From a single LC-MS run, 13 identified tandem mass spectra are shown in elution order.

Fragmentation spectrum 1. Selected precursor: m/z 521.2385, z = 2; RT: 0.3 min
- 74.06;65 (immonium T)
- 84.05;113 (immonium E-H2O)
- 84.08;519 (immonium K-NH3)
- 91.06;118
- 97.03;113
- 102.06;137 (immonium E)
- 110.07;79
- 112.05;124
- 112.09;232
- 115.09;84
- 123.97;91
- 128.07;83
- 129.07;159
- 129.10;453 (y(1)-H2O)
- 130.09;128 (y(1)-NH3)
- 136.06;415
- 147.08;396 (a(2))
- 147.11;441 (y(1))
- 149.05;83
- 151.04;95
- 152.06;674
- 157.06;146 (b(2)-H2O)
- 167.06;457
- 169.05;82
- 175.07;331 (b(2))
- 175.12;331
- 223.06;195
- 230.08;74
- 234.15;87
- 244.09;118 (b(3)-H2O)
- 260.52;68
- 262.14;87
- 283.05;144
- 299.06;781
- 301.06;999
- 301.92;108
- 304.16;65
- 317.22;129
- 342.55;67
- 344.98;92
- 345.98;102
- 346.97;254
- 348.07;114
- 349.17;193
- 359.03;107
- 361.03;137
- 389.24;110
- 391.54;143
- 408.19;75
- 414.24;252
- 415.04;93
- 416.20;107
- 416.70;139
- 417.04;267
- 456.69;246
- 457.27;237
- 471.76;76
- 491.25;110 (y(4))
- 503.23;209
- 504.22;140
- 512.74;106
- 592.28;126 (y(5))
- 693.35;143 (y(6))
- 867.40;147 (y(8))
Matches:
* SSSSTTTNEK	0.99
Explained intensity: 27%
Taxon: Homo sapiens
Measured neutral mass: 1040.462 Da

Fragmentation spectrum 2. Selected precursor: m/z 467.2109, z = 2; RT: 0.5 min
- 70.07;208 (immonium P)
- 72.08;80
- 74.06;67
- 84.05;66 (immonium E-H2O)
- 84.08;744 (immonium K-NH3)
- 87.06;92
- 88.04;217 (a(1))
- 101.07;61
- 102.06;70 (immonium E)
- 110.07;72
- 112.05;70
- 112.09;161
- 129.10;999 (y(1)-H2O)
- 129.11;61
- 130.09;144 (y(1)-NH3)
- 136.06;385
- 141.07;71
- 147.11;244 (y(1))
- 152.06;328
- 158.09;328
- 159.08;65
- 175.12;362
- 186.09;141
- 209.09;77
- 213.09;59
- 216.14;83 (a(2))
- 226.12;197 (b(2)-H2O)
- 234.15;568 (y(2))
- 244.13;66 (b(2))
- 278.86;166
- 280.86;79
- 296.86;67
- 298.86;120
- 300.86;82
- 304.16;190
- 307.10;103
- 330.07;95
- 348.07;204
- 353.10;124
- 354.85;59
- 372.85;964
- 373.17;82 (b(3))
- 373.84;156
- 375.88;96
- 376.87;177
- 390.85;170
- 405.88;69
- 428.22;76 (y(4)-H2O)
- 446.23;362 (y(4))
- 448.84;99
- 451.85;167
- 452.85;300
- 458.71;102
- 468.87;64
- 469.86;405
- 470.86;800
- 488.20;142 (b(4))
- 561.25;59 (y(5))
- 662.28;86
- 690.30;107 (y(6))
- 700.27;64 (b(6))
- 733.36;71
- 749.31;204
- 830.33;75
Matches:
* DKEDPDSK	0.99
Explained intensity: 37%
Taxon: Homo sapiens
Measured neutral mass: 932.407 Da

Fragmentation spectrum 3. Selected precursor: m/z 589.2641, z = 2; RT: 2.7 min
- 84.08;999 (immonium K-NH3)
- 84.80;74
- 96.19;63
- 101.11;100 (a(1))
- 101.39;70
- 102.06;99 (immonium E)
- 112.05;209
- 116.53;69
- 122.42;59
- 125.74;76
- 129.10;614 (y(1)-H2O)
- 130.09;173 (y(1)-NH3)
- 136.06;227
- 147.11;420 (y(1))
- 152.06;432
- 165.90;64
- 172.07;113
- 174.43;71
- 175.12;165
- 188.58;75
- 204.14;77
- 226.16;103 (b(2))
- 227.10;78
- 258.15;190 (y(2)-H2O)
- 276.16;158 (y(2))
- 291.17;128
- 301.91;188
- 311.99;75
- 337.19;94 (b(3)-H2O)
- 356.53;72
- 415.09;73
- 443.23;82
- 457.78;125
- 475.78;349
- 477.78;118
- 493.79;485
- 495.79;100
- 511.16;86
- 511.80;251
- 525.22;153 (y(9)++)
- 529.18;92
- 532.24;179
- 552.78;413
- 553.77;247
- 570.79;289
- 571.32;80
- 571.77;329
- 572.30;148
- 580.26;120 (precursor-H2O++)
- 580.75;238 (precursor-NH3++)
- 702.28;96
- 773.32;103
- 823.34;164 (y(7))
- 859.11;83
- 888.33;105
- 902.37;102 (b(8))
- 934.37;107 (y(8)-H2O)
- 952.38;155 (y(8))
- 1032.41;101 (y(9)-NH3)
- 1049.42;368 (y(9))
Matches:
* KPESTDDEEK	0.99
Explained intensity: 42%
Measured neutral mass: 1176.514 Da

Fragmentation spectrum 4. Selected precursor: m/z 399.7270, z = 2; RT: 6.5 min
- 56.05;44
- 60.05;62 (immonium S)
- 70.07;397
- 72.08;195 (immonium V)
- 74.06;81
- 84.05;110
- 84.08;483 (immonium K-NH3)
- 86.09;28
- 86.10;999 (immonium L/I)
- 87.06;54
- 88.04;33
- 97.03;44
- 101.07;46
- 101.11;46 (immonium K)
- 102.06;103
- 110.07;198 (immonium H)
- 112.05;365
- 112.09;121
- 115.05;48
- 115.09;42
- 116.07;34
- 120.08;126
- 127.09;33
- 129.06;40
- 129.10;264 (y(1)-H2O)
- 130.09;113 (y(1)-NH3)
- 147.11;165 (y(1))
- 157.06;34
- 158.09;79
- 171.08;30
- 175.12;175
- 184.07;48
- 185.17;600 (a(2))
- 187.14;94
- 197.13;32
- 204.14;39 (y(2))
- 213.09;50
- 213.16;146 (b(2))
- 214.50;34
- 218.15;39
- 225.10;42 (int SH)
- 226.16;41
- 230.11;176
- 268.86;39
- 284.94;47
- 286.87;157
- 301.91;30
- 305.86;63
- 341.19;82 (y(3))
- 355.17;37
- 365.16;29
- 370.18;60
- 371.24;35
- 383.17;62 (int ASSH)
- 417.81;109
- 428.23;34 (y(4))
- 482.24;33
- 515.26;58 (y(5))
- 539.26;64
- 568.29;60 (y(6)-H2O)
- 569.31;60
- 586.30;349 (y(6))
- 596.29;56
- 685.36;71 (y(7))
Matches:
* IVASSHGK	0.99
Explained intensity: 54%
Taxon: Homo sapiens
Measured neutral mass: 797.439 Da

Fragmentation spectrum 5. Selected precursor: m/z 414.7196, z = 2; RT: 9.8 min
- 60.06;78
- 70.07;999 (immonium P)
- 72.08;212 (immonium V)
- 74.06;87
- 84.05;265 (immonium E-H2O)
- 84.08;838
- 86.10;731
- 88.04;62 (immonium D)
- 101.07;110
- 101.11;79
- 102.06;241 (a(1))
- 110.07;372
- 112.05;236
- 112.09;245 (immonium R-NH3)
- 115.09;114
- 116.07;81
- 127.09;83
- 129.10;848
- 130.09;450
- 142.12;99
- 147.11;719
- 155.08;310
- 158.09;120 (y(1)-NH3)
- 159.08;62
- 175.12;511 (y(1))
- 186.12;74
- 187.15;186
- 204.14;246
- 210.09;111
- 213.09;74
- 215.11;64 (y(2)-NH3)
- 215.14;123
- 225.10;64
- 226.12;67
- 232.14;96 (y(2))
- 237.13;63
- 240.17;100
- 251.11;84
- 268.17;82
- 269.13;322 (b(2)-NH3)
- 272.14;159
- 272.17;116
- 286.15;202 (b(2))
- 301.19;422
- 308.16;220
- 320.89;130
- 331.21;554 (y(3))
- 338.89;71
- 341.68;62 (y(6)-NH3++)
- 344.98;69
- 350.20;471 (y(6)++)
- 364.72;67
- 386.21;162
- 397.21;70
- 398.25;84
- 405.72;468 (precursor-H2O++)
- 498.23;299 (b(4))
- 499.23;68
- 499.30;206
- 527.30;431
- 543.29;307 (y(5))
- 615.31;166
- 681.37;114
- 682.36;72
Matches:
* ERPDVGR	0.99
Explained intensity: 37%
Taxon: Homo sapiens
Measured neutral mass: 827.425 Da

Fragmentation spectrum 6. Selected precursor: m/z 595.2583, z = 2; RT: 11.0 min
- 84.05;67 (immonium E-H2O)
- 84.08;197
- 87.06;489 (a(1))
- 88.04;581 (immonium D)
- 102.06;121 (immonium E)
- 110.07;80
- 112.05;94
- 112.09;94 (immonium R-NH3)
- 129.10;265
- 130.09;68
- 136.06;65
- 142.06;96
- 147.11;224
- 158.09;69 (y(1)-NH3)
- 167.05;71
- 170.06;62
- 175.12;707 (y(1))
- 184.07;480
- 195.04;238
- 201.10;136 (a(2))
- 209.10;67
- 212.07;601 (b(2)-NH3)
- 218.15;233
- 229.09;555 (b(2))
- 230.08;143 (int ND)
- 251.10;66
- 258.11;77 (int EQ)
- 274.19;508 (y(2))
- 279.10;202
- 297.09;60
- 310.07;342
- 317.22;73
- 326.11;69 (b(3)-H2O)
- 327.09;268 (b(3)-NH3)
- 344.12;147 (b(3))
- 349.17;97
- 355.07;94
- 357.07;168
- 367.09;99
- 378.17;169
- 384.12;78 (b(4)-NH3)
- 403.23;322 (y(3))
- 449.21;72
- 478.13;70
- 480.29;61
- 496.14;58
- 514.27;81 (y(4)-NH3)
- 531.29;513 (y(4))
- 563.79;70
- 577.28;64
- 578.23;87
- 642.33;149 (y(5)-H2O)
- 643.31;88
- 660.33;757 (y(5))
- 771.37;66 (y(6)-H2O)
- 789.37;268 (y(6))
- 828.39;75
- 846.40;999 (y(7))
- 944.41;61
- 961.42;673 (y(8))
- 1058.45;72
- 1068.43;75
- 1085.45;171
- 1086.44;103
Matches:
* NNDGEEQEVR	0.99
Explained intensity: 64%
Taxon: Homo sapiens
Measured neutral mass: 1188.502 Da

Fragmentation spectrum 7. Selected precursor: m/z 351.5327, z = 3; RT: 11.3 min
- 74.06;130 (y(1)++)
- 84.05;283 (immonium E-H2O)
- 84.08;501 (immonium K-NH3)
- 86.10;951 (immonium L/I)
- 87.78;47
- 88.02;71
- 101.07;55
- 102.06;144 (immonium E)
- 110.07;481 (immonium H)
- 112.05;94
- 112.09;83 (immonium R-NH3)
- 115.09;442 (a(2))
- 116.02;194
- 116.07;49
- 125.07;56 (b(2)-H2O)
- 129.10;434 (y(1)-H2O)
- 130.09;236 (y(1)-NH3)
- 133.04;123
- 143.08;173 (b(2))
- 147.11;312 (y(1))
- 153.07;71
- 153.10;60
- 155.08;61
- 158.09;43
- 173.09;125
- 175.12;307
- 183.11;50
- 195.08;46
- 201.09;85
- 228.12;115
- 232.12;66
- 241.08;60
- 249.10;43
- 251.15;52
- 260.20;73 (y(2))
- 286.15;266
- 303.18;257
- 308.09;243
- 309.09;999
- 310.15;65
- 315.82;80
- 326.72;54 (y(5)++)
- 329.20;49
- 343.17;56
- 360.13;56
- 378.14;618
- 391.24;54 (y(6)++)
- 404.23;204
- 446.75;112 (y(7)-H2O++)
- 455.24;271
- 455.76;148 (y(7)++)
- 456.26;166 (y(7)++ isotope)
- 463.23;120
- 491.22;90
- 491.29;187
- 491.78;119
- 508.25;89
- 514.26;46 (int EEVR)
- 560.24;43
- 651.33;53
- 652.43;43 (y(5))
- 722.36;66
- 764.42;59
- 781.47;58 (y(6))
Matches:
* AAEEVRHLK	0.99
Explained intensity: 46%
Taxon: Homo sapiens
Measured neutral mass: 1051.576 Da

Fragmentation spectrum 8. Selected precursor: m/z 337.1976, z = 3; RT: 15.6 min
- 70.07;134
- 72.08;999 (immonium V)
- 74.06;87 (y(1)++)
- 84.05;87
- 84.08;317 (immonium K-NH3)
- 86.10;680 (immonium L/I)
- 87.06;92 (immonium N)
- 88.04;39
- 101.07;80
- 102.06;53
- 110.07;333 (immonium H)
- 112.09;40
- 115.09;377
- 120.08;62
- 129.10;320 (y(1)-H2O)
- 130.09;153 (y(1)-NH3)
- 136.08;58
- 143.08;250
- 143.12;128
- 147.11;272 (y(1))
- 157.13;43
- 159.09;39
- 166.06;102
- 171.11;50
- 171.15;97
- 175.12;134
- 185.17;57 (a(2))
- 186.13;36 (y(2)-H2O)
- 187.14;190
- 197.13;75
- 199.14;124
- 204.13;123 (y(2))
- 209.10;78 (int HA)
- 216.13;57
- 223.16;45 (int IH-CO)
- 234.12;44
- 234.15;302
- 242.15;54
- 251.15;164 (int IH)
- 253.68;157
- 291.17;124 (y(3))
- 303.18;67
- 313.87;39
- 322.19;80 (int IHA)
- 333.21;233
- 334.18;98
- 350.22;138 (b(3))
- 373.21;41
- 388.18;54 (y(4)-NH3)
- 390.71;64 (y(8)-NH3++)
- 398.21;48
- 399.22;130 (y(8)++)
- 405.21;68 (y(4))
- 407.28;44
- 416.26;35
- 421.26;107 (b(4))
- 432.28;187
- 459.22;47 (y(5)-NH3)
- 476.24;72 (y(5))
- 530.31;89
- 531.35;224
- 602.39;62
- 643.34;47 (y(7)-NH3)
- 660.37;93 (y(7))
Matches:
* VIHAIANSGK	0.99
Explained intensity: 55%
Taxon: Homo sapiens
Measured neutral mass: 1008.571 Da

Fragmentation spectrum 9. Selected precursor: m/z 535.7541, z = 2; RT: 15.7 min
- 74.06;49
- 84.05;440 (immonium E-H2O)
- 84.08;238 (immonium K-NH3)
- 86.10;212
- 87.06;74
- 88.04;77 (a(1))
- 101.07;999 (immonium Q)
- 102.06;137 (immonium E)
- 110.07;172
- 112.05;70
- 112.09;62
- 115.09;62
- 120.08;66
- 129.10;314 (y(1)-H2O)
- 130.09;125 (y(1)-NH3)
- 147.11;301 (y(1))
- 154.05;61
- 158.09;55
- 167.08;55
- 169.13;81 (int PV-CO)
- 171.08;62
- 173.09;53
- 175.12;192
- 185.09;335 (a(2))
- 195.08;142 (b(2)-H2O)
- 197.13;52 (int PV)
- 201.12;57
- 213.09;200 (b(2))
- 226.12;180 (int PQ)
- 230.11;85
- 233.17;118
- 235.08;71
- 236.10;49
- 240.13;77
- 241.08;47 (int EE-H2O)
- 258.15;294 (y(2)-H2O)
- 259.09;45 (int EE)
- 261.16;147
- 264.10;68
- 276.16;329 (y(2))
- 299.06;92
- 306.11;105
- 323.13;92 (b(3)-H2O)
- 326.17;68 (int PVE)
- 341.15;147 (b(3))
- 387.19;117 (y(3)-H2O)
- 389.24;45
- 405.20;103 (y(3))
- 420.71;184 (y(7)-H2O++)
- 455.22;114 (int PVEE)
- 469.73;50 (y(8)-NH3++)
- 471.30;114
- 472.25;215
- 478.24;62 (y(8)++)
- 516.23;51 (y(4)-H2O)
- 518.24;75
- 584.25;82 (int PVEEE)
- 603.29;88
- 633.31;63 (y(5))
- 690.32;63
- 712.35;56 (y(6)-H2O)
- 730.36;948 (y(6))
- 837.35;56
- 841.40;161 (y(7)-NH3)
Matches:
* DPQPVEEEK	0.99
Explained intensity: 71%
Taxon: Homo sapiens
Measured neutral mass: 1069.494 Da

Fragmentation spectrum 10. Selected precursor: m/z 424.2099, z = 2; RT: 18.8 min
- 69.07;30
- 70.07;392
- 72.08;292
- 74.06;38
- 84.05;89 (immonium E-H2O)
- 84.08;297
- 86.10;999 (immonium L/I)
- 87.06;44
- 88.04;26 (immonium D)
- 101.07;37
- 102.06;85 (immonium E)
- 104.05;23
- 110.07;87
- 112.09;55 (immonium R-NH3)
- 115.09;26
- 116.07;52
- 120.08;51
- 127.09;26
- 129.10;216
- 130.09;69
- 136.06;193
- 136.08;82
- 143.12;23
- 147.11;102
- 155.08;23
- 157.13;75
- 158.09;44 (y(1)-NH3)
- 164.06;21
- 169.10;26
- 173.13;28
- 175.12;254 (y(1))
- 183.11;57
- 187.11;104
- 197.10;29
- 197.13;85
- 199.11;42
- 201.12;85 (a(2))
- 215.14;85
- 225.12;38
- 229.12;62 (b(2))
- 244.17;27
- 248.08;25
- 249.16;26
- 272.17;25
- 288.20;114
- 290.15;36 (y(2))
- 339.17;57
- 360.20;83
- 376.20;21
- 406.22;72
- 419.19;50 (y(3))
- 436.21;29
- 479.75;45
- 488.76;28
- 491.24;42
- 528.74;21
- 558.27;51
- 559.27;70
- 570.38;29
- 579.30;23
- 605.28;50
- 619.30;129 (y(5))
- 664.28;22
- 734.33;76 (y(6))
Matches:
* IDSIEDR	0.98
Explained intensity: 36%
Taxon: Homo sapiens
Measured neutral mass: 846.405 Da

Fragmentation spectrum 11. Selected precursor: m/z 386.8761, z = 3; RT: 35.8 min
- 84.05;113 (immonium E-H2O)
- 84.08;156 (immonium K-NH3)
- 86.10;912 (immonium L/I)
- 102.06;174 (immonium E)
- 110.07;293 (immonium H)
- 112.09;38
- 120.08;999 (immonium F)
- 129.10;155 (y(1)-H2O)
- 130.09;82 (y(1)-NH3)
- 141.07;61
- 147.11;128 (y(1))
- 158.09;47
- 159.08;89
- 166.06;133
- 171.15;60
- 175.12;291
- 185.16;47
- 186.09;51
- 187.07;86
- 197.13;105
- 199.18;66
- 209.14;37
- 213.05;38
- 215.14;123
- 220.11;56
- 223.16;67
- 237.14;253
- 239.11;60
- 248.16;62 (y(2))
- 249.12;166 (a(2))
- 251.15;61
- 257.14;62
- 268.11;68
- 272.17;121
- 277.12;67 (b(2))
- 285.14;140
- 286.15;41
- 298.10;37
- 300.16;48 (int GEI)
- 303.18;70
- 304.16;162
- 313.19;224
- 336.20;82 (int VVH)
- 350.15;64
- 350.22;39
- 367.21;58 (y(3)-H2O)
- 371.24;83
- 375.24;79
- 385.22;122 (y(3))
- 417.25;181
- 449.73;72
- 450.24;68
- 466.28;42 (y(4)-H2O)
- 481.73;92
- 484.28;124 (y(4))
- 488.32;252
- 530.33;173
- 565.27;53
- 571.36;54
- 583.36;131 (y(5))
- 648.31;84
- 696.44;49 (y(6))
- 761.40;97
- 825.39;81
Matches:
* FEGEIVVHTK	0.99
Explained intensity: 49%
Taxon: Homo sapiens
Measured neutral mass: 1157.606 Da

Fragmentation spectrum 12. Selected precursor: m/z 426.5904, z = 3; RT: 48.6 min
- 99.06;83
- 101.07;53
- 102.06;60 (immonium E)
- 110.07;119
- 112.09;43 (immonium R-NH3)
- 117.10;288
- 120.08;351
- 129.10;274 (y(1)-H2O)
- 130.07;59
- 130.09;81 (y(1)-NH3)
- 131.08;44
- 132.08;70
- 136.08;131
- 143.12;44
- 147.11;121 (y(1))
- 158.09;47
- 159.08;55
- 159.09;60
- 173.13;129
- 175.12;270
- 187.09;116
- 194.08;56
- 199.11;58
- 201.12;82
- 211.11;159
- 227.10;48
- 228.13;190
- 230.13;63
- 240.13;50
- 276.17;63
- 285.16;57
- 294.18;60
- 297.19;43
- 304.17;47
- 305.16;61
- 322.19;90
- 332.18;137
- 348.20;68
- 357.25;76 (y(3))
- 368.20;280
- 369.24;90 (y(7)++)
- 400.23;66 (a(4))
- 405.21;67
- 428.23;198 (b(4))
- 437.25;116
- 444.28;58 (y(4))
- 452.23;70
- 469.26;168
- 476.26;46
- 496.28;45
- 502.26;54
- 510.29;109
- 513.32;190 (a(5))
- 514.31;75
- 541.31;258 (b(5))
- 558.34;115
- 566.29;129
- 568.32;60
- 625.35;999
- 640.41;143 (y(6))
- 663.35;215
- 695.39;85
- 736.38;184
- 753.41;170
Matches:
* REAALPPVSPLK	0.90
Explained intensity: 21%
Taxon: Homo sapiens
Measured neutral mass: 1276.749 Da
Another precursor seems to contribute: VQGVFFR, 2+, precursor 426.74. Ions: y(1) 175.12, b(2) 228.13, b(3) 285.16, y(2) 322.19, y(3) 469.26, y(4) 568.32, y(5) 625.35, y(6) 753.41

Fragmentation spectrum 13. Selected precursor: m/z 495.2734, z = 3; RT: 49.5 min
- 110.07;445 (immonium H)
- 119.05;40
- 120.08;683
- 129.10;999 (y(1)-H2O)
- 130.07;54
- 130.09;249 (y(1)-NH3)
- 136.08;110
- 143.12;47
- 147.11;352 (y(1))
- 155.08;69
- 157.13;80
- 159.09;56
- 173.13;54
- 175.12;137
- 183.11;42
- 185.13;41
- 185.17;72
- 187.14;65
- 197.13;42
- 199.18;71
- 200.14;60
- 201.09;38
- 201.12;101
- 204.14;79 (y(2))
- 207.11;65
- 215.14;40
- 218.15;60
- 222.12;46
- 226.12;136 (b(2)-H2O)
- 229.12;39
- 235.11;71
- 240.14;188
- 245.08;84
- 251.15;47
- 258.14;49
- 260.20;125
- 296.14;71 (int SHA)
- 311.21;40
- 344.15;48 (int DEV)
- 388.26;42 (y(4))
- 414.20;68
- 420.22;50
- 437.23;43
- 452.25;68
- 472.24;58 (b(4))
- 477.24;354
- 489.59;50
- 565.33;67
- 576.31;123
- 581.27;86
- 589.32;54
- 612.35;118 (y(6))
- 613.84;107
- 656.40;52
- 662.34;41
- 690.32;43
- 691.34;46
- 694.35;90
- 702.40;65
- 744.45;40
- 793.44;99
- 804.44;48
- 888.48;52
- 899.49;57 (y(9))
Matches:
* KDEVISSLSHAIGK	0.85
* none of these	0.15
Explained intensity: 38%
Taxon: Homo sapiens
Measured neutral mass: 1482.798 Da
Another precursor seems to contribute: SQIHDIVLVGGSTR, 3+, precursor 494.61. Ions: y(1) 175.12, y(4) 420.22, y(5) 477.24, y(6) 576.31, b(5) 581.27, b(6) 694.35

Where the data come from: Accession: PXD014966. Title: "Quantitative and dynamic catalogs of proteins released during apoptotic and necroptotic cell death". Sample from Homo sapiens. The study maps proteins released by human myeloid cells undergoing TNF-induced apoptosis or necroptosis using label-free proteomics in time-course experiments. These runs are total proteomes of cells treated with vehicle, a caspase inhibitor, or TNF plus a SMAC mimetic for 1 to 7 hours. The sample was digested using trypsin. Spectra were acquired by HCD fragmentation.